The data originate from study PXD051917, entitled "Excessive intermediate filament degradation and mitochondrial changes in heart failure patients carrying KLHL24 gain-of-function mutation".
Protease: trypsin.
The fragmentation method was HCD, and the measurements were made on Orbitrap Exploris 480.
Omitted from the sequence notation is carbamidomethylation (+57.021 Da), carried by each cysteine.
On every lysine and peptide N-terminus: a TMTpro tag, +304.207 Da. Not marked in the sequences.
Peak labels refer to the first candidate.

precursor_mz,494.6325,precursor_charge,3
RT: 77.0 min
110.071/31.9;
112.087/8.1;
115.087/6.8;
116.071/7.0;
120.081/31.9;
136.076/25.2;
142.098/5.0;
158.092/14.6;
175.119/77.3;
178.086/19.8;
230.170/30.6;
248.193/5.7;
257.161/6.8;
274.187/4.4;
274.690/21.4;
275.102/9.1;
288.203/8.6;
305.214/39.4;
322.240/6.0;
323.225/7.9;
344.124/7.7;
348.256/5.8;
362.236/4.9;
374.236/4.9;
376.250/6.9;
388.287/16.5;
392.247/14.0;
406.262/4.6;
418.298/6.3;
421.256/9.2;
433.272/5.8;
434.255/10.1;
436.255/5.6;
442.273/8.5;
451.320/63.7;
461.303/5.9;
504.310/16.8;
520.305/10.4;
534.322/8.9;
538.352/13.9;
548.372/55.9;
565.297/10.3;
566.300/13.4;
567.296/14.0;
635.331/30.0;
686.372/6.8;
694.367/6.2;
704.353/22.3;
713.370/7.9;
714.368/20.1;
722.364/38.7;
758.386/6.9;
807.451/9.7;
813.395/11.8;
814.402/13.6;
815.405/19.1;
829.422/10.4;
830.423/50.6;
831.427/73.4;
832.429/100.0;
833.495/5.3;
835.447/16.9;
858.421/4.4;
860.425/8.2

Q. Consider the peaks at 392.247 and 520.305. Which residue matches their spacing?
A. The difference is 128.058, which corresponds to glutamine (Q), residue mass 128.059.

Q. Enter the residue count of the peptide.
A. 8 amino acid residues.

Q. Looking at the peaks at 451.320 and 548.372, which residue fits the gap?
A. Gap: 97.052 | Match: proline (P) | Residue mass: 97.053

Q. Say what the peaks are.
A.
  274.69 y2^2+
  305.21 cleaved tag
  392.25 b1
  451.32 y1
  520.31 b2
  548.37 y2
  635.33 b3
  694.37 a4
  704.35 b4-18
  722.36 b4
  807.45 a5
  835.45 b5

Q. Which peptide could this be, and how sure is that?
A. SQDSLVPK, probability 0.99

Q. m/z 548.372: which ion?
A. That's y2 at m/z 548.372, in other words the last 2 residues (PK), charge 1+.

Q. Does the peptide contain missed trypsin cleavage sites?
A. The peptide contains none.